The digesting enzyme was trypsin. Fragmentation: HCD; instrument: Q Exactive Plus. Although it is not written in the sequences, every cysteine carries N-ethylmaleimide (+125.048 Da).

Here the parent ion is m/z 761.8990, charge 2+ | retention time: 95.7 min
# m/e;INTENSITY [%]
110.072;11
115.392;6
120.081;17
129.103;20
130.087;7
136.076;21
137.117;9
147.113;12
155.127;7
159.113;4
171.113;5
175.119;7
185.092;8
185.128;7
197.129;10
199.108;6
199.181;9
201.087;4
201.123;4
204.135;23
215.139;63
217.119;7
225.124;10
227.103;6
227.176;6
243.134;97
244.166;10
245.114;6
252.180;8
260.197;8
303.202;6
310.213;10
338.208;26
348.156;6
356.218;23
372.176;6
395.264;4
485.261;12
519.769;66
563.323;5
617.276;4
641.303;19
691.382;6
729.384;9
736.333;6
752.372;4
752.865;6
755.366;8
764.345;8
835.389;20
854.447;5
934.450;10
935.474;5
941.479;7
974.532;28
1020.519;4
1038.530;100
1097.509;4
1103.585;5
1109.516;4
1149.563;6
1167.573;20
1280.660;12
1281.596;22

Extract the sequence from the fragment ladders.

Neutral precursor mass: 1521.783 Da, from m/z 761.8990 at charge 2+.

y-ion series, C-terminus onward, starting at 19.018 (water plus a proton):
y1 147.113: +128.095 = K
y2 204.135: +57.022 = G
y3 303.202: +99.067 = V
y5 563.323: +260.121 = a gap that could be L/I + M(+15.99), or P + Y
y6 691.382: +128.059 = Q
y7 854.447: +163.065 = Y
y8 941.479: +87.032 = S
y9 1038.530: +97.051 = P
y10 1167.573: +129.043 = E
y11 1280.660: +113.087 = L/I
Taking the last y ion from MH+ leaves 242.13 = a gap that could be E + L/I, or K + N

b ladder as read from the N-terminus, with a proton (1.007) as the base:
b2 243.134: +242.127 = a gap that could be E + L/I, or K + N
b3 356.218: +113.084 = L/I
b4 485.261: +129.043 = E

These steps get as far as {242.127}LEPSYQ{260.121}VGK, leaving the gaps open. Leu and Ile weigh the same, so both are written L.

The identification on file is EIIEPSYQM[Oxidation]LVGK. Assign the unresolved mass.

EI weighs 242.127, for the gap of 242.127.
M[Oxidation]L weighs 260.119, for the gap of 260.121.
Total: 1521.775 Da calculated, 1521.783 Da from the precursor.

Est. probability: 99%
Marked peaks: 147.113 (y1) | 204.135 (y2) | 303.202 (y3) | 563.323 (y5) | 691.382 (y6) | 854.447 (y7) | 941.479 (y8) | 1038.530 (y9) | 519.769 (y9++) | 1167.573 (y10) | 1280.660 (y11) | 243.134 (b2) | 356.218 (b3) | 485.261 (b4) | 129.103 (y1-H2O) | 130.087 (y1-NH3) | 974.532 (y9-CH4SO) | 1020.519 (y9-H2O) | 1149.563 (y10-H2O) | 225.124 (b2-H2O) | 338.208 (b3-H2O) | 215.139 (a2) | 185.092 (int PS) | 199.108 (int EP-CO) | 199.181 (int II-CO) | 227.103 (int EP) | 227.176 (int II) | 348.156 (int PSY) | 736.333 (int PSYQM[Oxidation]L) | 136.076 (immonium Y)